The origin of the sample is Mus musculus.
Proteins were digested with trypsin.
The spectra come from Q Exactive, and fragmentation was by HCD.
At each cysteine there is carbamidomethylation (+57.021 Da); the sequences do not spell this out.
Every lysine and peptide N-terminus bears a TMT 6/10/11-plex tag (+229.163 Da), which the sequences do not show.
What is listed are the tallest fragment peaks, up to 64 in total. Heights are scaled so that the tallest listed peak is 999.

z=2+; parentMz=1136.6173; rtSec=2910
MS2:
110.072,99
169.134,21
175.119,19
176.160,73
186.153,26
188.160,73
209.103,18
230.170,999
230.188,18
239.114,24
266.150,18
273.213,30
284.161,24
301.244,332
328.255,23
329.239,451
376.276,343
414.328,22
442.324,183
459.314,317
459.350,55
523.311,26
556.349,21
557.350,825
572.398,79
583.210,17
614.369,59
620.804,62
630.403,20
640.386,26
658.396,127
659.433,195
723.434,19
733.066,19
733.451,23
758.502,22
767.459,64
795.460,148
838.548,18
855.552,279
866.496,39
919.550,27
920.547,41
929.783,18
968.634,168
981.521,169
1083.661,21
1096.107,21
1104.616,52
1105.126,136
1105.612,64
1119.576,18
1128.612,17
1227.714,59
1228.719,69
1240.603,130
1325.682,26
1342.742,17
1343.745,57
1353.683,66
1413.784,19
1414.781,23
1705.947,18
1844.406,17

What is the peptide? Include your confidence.
VLDTHADSGDLPVSLM[Oxidation]K (99%)

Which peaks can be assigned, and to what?
376.28 → y1
523.31 → y2
723.43 → y4
919.55 → y6
329.24 → b1
442.32 → b2
557.35 → b3
658.40 → b4
795.46 → b5
866.50 → b6
981.52 → b7
1240.60 → b10
620.80 → b10 2+
1353.68 → b11
459.31 → y2-CH4SO
572.40 → y3-CH4SO
659.43 → y4-CH4SO
758.50 → y5-CH4SO
855.55 → y6-CH4SO
968.63 → y7-CH4SO
1083.66 → y8-CH4SO
1227.71 → y10-CH4SO
1342.74 → y11-CH4SO
1413.78 → y12-CH4SO
640.39 → b4-H2O
301.24 → a1
414.33 → a2
630.40 → a4
767.46 → a5
1104.62 → precursor-CH4SO 2+
209.10 → HA internal
239.11 → TH internal
266.15 → PVS-H2O internal
284.16 → PVS internal
110.07 → imm(H)
230.17 → whole tag
1228.72 → y10-CH4SO M+1
1414.78 → y12-CH4SO M+1